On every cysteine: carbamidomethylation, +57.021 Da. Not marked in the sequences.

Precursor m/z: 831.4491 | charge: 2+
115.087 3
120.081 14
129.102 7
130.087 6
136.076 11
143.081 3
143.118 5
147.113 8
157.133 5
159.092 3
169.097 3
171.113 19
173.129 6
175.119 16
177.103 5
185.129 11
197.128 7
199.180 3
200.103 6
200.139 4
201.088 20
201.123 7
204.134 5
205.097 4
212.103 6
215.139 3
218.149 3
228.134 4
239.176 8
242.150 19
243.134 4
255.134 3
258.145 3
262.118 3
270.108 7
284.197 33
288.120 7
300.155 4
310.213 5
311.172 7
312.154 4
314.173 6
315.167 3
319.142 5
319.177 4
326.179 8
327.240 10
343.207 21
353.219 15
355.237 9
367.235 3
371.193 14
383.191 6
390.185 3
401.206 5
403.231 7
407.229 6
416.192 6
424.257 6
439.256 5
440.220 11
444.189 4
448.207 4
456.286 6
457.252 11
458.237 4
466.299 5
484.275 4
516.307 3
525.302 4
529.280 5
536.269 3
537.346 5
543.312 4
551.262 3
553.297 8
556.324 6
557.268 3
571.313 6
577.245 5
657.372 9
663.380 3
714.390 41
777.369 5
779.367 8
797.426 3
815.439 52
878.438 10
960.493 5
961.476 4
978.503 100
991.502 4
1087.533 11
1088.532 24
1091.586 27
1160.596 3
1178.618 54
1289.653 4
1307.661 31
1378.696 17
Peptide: LGLAESIYTGTVNPAR (confidence 99%)
Modified residues: none; Chemical formula: C73H120N20O24; Calculated mass: 1660.8784 Da; Backbone bonds with an ion: 13 of 15; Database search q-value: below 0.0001; Source protein: Chondroitin sulfate proteoglycan 4 (cpg-24, Q8WSN8); Protein positions: 83-98; Observed mass: 1660.884 Da; Stretches of unproven order: L1-G2, P14-A15
Assigned peaks:
m/z 136.076: immonium Y
m/z 143.118: a2
m/z 157.133: internal-LA-28
m/z 169.097: internal-PA
m/z 171.113: b2
m/z 173.129: internal-SI-28
m/z 175.119: y1
m/z 185.129: internal-LA
m/z 201.088: internal-AE
m/z 201.123: internal-SI
m/z 212.103: internal-NP
m/z 242.150: internal-GLA
m/z 258.145: internal-GTV
m/z 270.108: internal-AES-18
m/z 284.197: b3
m/z 288.120: internal-AES
m/z 311.172: internal-VNP
m/z 314.173: internal-LAE
m/z 315.167: internal-TVN
m/z 326.179: y3-17
m/z 327.240: a4
m/z 343.207: y3
m/z 355.237: b4
m/z 371.193: internal-GLAE
m/z 401.206: internal-LAES
m/z 456.286: a5
m/z 457.252: y4
m/z 484.275: b5
m/z 543.312: a6
m/z 553.297: b6-18
m/z 556.324: y5
m/z 571.313: b6
m/z 657.372: y6
m/z 714.390: y7
m/z 797.426: y8-18
m/z 815.439: y8
m/z 960.493: y9-18
m/z 961.476: y9-17
m/z 978.503: y9
m/z 1091.586: y10
m/z 1178.618: y11
m/z 1289.653: y12-18
m/z 1307.661: y12
m/z 1378.696: y13

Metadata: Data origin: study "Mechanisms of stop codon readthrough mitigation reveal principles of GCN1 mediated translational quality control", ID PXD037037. The study covers Caenorhabditis elegans and Homo sapiens. Protein cleavage by trypsin. MS instrument: Q Exactive HF | fragmentation: HCD.